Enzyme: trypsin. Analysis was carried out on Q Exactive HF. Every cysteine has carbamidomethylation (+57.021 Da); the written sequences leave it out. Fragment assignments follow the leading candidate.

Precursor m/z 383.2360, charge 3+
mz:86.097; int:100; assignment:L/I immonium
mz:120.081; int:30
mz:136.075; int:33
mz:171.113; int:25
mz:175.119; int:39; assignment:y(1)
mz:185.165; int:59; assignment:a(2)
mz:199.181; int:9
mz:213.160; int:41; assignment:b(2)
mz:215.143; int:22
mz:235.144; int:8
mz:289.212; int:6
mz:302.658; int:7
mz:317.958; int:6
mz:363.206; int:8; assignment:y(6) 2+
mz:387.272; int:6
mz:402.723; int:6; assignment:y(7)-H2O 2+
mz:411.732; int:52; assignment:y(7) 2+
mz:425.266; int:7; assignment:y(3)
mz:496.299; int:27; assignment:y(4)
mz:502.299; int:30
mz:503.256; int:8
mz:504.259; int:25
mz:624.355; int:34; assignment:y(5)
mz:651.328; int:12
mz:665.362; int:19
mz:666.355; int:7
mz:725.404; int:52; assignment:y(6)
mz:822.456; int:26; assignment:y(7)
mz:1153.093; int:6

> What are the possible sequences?
VLIPTQAHIR
Probability: 0.99

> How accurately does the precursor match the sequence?
The deviation from the calculated m/z of 383.2364 is -1.0 ppm.